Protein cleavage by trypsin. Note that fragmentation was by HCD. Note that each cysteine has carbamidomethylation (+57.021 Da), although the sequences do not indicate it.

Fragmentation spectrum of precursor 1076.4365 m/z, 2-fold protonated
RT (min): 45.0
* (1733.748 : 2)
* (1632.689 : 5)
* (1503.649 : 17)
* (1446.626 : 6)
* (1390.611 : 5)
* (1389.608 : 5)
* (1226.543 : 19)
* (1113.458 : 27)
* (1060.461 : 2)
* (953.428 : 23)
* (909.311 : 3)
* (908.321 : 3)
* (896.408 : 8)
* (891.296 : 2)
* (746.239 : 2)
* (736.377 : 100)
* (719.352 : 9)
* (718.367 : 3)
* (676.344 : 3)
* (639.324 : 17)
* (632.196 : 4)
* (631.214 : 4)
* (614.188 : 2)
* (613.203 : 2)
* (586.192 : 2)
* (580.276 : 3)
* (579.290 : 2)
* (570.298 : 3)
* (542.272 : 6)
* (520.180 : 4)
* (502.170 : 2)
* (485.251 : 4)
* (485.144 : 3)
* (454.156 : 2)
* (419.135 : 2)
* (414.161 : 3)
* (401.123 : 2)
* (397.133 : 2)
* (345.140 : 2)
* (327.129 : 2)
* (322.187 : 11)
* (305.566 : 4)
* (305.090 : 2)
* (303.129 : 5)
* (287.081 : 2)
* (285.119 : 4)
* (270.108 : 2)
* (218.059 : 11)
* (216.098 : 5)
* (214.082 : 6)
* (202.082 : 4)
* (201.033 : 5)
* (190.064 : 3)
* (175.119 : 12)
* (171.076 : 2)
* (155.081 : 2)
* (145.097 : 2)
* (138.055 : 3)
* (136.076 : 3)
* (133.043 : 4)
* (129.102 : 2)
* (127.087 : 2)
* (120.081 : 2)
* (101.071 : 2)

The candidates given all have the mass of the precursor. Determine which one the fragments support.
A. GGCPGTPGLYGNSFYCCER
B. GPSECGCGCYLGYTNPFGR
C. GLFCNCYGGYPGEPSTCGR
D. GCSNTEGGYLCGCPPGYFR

GCSNTEGGYLCGCPPGYFR, option D.

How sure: 99%
Peak labels:
imm F: 120.081
internal-PG-28: 127.087
imm C(cam): 133.043
imm Y: 136.076
internal-PG: 155.081
y1: 175.119
a2: 190.064
internal-SN: 202.082
internal-NT: 216.098
b2: 218.059
internal-SNT-18: 285.119
b3-18: 287.081
internal-SNT: 303.129
b3: 305.090
y2: 322.187
internal-NTE-18: 327.129
internal-NTE: 345.140
b4-18: 401.123
b4: 419.135
y3: 485.251
b5-18: 502.170
b5: 520.180
y4: 542.272
b6-18: 631.214
b6-17: 632.196
y5: 639.324
y6-17: 719.352
y6: 736.377
b8-17: 746.239
y7: 896.408
b9-18: 908.321
b9-17: 909.311
y8: 953.428
y9: 1113.458
y10: 1226.543
y11: 1389.608
y11 13C: 1390.611
y12: 1446.626
y13: 1503.649
y14: 1632.689
y15: 1733.748